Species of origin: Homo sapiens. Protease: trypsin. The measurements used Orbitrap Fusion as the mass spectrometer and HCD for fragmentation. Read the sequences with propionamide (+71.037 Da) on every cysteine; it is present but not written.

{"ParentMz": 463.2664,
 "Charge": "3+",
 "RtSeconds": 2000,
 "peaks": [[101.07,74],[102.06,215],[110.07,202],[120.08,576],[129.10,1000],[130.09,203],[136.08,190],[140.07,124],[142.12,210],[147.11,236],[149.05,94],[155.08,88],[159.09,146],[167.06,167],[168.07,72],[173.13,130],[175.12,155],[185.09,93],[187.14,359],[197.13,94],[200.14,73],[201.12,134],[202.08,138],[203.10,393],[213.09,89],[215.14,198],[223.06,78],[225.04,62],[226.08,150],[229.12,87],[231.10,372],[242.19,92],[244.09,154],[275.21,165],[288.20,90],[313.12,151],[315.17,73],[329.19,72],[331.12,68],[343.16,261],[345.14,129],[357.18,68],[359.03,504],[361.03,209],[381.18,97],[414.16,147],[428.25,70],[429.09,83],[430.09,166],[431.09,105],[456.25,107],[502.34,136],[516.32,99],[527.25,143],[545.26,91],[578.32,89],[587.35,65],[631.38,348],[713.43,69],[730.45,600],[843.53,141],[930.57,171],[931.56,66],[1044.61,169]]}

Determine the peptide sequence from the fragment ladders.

The neutral mass of the precursor (m/z 463.2664, 3+) is 1386.777 Da.

Series: y; read from: C-terminus; start: water plus a proton (19.018):
y1 147.11: +128.09 = K
y2 275.21: +128.10 = K
y4 502.34: +227.13 = a gap that fits A + R, or L/I + N, or Q + V (order open)
y5 631.38: +129.04 = E
y6 730.45: +99.07 = V
y7 843.53: +113.08 = L/I
y8 930.57: +87.04 = S
y9 1044.61: +114.04 = N
Gap from the last y ion to MH+: 343.17 = a gap, left open

Stepping through the b ions from the N-terminus, beginning from a proton (1.007):
b2 215.14: +214.13 = a gap that fits L/I + T (order open)
b(n) 545.26: +330.12 = a gap, left open

Between the cleavages of b 215.14 and y 1044.61, by the precursor mass: 129.04 = E

Partial sequence: [214.13 Da]ENSLVE[227.13 Da]KK. L = Leu or Ile.

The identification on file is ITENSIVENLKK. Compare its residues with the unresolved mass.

214.13: IT, 214.132 by calculation
227.13: NL, 227.127 by calculation
The peptide's calculated mass is 1386.772 Da.

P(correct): 0.99
Assignments:
147.11: y1 +K
275.21: y2 +K
502.34: y4 +NL
631.38: y5 +E
730.45: y6 +V
843.53: y7 +I
930.57: y8 +S
1044.61: y9 +N
215.14: b2 +IT
545.26: b5 +ENS
129.10: y1-H2O
130.09: y1-NH3
713.43: y6-NH3
578.32: y10-H2O(2+)
197.13: b2-H2O
527.25: b5-H2O
187.14: a2
313.12: internal ENS-H2O
315.17: internal NSI
331.12: internal ENS
343.16: internal VEN
345.14: internal TEN
357.18: internal ENL
456.25: internal IVEN
102.06: immonium E